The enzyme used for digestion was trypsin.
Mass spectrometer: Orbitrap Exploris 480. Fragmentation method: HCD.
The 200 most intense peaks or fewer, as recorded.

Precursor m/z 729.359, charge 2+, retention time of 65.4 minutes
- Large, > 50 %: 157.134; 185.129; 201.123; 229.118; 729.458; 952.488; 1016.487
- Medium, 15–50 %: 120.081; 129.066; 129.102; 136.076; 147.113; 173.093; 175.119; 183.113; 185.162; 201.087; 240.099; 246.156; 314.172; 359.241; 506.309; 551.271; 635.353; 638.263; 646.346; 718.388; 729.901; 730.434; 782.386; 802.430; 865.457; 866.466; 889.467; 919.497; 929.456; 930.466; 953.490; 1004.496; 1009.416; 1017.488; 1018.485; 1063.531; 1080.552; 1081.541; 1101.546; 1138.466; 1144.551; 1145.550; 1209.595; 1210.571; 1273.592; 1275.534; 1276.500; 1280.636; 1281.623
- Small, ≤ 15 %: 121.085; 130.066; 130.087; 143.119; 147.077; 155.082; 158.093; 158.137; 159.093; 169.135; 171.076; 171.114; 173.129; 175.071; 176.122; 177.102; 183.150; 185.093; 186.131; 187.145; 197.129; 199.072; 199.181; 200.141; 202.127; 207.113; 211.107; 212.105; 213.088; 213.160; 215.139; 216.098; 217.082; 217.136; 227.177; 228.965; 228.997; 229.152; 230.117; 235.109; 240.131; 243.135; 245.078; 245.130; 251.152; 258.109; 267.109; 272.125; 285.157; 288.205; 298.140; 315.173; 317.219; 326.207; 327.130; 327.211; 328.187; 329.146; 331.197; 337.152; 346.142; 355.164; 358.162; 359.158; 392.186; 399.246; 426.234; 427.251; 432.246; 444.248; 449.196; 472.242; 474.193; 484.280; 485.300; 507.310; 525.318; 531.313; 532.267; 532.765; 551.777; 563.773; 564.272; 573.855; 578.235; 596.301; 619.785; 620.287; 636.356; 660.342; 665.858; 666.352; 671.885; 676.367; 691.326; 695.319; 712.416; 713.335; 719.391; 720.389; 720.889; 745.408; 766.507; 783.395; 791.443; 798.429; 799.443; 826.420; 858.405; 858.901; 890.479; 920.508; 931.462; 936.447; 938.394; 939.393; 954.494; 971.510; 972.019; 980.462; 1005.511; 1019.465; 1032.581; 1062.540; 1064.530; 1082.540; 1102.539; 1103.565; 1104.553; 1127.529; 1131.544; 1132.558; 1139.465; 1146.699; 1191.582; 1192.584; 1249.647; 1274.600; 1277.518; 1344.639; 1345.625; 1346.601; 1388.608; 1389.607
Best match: IAEQSFMEFISR
Estimated confidence: secure
Mods: none | Formula: C65H100N16O20S | Matched intensity: 22% | Backbone bonds with an ion: 7 of 11 | Neutral mass: 1456.703 Da | Residues the ladder does not order: M7-S11
Labelled peaks:
175.12	y1
782.39	y6
929.46	y7
1016.49	y8
1144.55	y9
1273.59	y10
1344.64	y11
185.13	b2
314.17	b3
158.09	y1-NH3
1127.53	y9-NH3
563.77	y9-H2O++
157.13	a2
329.15	internal AEQ
120.08	imm. F
121.09	imm. F isotope
158.14	a2 isotope
176.12	y1 isotope
186.13	b2 isotope
315.17	b3 isotope
564.27	y9-H2O++ isotope
783.40	y6 isotope
930.47	y7 isotope
931.46	y7 2nd isotope
1017.49	y8 isotope
1018.49	y8 2nd isotope
1145.55	y9 isotope
1274.60	y10 isotope